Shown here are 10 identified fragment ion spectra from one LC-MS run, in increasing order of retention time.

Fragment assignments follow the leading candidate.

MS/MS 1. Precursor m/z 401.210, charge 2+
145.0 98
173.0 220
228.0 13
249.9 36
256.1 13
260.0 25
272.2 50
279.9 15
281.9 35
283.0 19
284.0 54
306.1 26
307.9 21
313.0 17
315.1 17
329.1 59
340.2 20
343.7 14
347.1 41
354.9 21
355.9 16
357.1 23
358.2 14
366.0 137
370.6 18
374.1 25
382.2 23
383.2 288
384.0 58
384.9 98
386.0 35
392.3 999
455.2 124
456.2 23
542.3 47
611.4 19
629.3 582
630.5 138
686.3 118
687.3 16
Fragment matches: 455.2 = y5 | 542.3 = y6 | 629.3 = y7 | 173.0 = b2 | 260.0 = b3 | 347.1 = b4 | 686.3 = b8 | 306.1 = y7-H2O²⁺ | 329.1 = b4-H2O | 145.0 = a2 | 392.3 = p-H2O²⁺ | 456.2 = y5 M+1 | 630.5 = y7 M+1 | 687.3 = b8 M+1
First choice: TASSPGGKP
Confidence: 0.99
Alternatives: nothing close
PTMs: none
Explained intensity: 70%
Protein: Lipopolysaccharide export system protein LptA (lptA, A0A1E7YMJ9)
Observed mass: 800.405 Da

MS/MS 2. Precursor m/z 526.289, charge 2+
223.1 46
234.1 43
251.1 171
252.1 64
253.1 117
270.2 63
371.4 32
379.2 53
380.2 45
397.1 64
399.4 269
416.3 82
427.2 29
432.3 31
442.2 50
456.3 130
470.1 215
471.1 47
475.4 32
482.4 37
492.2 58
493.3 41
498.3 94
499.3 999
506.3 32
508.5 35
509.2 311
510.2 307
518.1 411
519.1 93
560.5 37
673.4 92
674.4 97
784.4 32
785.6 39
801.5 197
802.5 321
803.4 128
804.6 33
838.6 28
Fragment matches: 432.3 = y4 | 801.5 = y7 | 470.1 = y8²⁺ | 251.1 = b2 | 379.2 = b3 | 492.2 = b4 | 784.4 = y7-NH3 | 234.1 = b2-NH3 | 475.4 = b4-NH3 | 674.4 = b6-NH3 | 802.5 = b7-H2O | 223.1 = a2 | 673.4 = y6 or b6-H2O
First choice: LHQLQAEGR
Confidence: 0.99
Alternatives: nothing close
PTMs: none
Explained intensity: 28%
Protein: YCII-related domain-containing protein (BAE27_12725, A0A1E7YXB6)
Observed mass: 1050.563 Da

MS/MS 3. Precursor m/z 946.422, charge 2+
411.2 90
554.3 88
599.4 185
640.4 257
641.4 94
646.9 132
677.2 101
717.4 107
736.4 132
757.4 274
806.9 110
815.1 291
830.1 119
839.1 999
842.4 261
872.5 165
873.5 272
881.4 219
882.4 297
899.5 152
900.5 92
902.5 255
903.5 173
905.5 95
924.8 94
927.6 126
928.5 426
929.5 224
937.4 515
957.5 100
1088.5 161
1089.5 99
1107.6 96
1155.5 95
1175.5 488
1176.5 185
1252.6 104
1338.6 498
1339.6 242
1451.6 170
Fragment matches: 411.2 = y3 | 640.4 = y6 | 842.4 = y8 | 957.5 = y9 | 1088.5 = y10 | 1175.5 = y11 | 1338.6 = y12 | 1451.6 = y13 | 839.1 = y15²⁺ | 882.4 = y16²⁺ | 554.3 = b6 | 717.4 = b7 | 1252.6 = b12 | 873.5 = y16-H2O²⁺ | 937.4 = p-H2O²⁺ | 641.4 = y6 M+1 | 1089.5 = y10 M+1 | 1176.5 = y11 M+1 | 1339.6 = y12 M+1
First choice: AGSPQIYSMDSDGGDVHR
Confidence: 0.99
Alternatives: nothing close
PTMs: none
Explained intensity: 59%
Observed mass: 1890.829 Da

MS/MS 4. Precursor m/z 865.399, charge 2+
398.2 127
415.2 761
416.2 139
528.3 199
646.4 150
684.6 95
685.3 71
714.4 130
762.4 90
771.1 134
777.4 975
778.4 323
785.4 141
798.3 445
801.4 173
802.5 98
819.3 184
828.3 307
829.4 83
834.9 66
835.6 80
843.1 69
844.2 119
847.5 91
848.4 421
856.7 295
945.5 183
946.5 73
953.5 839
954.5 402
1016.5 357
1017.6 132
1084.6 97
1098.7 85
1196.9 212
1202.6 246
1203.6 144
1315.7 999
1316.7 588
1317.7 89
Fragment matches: 415.2 = y4 | 714.4 = y7 | 785.4 = y8 | 953.5 = y10 | 1084.6 = y11 | 646.4 = b6 | 777.4 = b7 | 945.5 = b9 | 1016.5 = b10 | 1202.6 = b12 | 1315.7 = b13 | 771.1 = b15²⁺ | 828.3 = b16²⁺ | 398.2 = y4-NH3 | 528.3 = y5 or b5-NH3 | 856.7 = p-H2O²⁺ | 416.2 = y4 M+1 | 778.4 = b7 M+1 | 946.5 = b9 M+1 | 954.5 = y10 M+1 | 1017.6 = b10 M+1 | 1203.6 = b12 M+1 | 1316.7 = b13 M+1
First choice: SRDEGTMPAAGELPQNG
Confidence: 0.99
Alternatives: nothing close
PTMs: none
Explained intensity: 76%
Protein: Elongation factor-1 alpha (BAE27_09480, A0A1E7YM70)
Observed mass: 1728.783 Da

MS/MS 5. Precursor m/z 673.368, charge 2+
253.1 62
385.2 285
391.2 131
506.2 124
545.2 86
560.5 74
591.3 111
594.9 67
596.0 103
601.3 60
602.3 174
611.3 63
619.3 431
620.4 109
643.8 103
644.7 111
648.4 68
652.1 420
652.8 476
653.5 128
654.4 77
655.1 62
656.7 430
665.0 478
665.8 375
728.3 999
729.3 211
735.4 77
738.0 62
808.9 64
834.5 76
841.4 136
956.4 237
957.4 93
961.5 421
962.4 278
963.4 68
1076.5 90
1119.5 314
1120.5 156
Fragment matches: 506.2 = y4 | 648.4 = y6 | 735.4 = y7 | 961.5 = y9 | 1076.5 = y10 | 385.2 = b3 | 611.3 = b5 | 560.5 = y5-NH3 | 253.1 = b2-NH3 | 962.4 = y9 M+1
First choice: LRDPESAALFAR
Confidence: 0.90
Alternatives: nothing close
PTMs: none
Explained intensity: 20%
Protein: Bacterioferritin (bfr, B7TY17)
Observed mass: 1344.721 Da

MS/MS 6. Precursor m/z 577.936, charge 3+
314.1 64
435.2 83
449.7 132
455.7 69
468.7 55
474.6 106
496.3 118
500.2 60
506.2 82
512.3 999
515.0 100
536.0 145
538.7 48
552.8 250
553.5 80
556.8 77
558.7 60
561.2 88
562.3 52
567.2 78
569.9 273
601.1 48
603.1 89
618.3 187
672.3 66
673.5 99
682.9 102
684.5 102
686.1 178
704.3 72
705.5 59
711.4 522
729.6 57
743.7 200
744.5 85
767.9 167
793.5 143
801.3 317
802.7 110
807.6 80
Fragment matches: 704.3 = y5 | 686.1 = y10²⁺ | 743.7 = y11²⁺ | 496.3 = y11³⁺ | 801.3 = y12²⁺ | 449.7 = b7²⁺ | 515.0 = b8²⁺ | 672.3 = b10²⁺ | 793.5 = b12²⁺ | 500.2 = y4-H2O
First choice: MDDIREHMWELEK
Confidence: 0.99
Alternatives: nothing close
PTMs: none
Explained intensity: 24%
Observed mass: 1730.786 Da

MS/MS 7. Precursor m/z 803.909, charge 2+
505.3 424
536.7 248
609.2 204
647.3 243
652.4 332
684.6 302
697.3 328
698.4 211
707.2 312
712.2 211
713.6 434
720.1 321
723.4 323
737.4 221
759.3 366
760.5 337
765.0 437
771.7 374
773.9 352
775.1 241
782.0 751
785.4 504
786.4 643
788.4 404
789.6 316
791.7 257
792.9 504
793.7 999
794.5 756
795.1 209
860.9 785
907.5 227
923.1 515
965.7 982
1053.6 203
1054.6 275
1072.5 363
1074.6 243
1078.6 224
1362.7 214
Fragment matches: 505.3 = y4 | 652.4 = y5 | 723.4 = y6 | 965.7 = y8 | 1078.6 = y9 | 647.3 = y11²⁺ | 712.2 = y12²⁺ | 1074.6 = a10 | 795.1 = p-H2O²⁺
First choice: ALEQSINQAFQMAR
Confidence: 0.99
Alternatives: nothing close
PTMs: none
Explained intensity: 20%
Protein: ATP-dependent Clp protease ATP-binding subunit ClpA (BAE27_07550, A0A1E7YXN9)
Observed mass: 1605.803 Da

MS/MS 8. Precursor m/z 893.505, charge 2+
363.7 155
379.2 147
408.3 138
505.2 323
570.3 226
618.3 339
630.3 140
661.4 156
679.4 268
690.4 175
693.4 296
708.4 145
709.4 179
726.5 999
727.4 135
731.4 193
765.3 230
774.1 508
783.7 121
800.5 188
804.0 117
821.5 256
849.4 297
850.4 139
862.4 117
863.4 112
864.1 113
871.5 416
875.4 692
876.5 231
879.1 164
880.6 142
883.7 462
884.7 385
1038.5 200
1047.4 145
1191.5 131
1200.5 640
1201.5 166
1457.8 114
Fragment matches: 726.5 = y6 | 774.1 = y14²⁺ | 505.2 = b5 | 618.3 = b6 | 731.4 = b7 | 1457.8 = b13 | 708.4 = y6-H2O | 709.4 = y6-NH3 | 1038.5 = y9-NH3 | 727.4 = y6 M+1
First choice: [Gln->pyro-Glu]-QQPPALILTDQRLPGR
Confidence: 0.90
Alternatives: nothing close
PTMs: cyclisation to pyroglutamate on the N-terminus
Explained intensity: 31%
Observed mass: 1784.995 Da

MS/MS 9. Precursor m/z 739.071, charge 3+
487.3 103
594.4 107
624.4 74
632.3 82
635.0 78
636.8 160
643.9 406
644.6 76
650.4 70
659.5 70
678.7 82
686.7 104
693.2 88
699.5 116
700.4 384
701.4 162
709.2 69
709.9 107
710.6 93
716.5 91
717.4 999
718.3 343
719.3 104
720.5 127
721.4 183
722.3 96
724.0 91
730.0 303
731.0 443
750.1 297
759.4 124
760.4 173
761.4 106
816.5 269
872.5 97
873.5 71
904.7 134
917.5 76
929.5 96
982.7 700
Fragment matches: 717.4 = y7 | 816.5 = y8 | 929.5 = y9 | 594.4 = b11²⁺ | 643.9 = b12²⁺ | 700.4 = b13²⁺ | 750.1 = b14²⁺ | 635.0 = b12-H2O²⁺ | 982.7 = b19-H2O²⁺ | 917.5 = a9 | 718.3 = y7 M+1
First choice: TLTEAGKPFIEVIVPAGEESK
Confidence: 0.90
Alternatives: nothing close
PTMs: none
Explained intensity: 51%
Protein: 3-dehydroquinate synthase (aroB, A0A1E7YJ52)
Observed mass: 2214.191 Da

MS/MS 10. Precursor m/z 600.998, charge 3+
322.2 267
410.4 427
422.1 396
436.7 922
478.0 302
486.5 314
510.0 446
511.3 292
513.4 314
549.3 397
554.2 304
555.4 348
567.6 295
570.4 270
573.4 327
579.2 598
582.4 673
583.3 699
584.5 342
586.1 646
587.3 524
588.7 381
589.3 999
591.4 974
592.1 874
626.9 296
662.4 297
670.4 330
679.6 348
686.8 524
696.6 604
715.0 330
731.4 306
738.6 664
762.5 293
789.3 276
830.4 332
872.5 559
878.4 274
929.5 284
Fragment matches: 549.3 = y5 | 662.4 = y6 | 872.5 = y8 | 486.5 = y9²⁺ | 587.3 = y11²⁺ | 679.6 = y13²⁺ | 715.0 = y14²⁺ | 830.4 = b9 | 929.5 = b10 | 570.4 = b12²⁺ | 626.9 = b13²⁺ | 670.4 = b14²⁺ | 762.5 = y15-H2O²⁺
First choice: TSAIAALSDVPIISTDAR
Confidence: 0.90
Alternatives: nothing close
PTMs: none
Explained intensity: 25%
Protein: GTP-binding protein (BAE27_11955, A0A1E7YKI9)
Observed mass: 1799.972 Da

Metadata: The sample was prepared from Acidithiobacillus caldus. Reference proteome of the acidophilic sulfur-oxidising bacterium Acidithiobacillus caldus grown axenically in continuous culture, part of a biomining project studying planktonic and biofilm cells of single and mixed acidophile cultures on chalcopyrite. Digestion: trypsin. Mass spectrometer: LTQ Orbitrap Elite. Fragmentation method: CID. Fragment masses are of low resolution, good to about 0.5 m/z.